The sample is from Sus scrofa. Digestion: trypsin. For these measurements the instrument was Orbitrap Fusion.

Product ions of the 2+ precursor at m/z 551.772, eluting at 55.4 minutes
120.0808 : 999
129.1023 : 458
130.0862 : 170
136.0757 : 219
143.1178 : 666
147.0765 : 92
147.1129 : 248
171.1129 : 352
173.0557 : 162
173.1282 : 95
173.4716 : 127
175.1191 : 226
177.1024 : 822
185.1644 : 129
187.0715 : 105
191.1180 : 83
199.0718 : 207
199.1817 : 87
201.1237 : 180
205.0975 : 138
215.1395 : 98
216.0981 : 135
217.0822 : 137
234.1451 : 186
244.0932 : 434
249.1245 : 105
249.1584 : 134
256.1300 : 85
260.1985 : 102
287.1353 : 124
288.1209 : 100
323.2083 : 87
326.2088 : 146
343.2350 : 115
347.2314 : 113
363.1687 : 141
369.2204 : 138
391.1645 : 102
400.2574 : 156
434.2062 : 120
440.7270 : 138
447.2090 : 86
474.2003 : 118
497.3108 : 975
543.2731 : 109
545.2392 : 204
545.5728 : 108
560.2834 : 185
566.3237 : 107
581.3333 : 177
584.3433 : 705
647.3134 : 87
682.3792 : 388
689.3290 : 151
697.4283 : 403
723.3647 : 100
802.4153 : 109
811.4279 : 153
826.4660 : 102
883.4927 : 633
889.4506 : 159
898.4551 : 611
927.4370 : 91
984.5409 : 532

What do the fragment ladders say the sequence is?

The 2+ precursor at m/z 551.772 corresponds to a neutral mass of 1101.529 Da.

In the y series, reading runs from the C-terminus and begins at water plus a proton (19.018):
y1 147.1129: +128.0951 = K
y2 234.1451: +87.0322 = S
y3 347.2314: +113.0863 = L/I
y5 581.3333: +234.1019 = possibly A + Y, or F + S, or H + P (order not shown)
y6 682.3792: +101.0459 = T
y7 811.4279: +129.0487 = E
y8 898.4551: +87.0272 = S
How far from the last y ion to MH+? 204.08 = possibly F + G (order not shown)

Putting the steps together: <204.08>SET<234.1019>LSK. This is not a full sequence. Read L as L or I.

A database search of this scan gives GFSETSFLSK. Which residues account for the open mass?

204.08: GF, 204.090 by calculation
234.1019: SF, 234.100 by calculation
The whole peptide comes to 1101.534 Da, against 1101.529 measured.

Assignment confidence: confident, 99%
Ion assignments:
- 120.0808: immonium F
- 129.1023: y1-H2O
- 130.0862: y1-NH3
- 147.1129: y1
- 177.1024: a2
- 205.0975: b2
- 234.1451: y2
- 347.2314: y3
- 440.7270: y8-H2O(2+)
- 581.3333: y5
- 682.3792: y6
- 811.4279: y7
- 898.4551: y8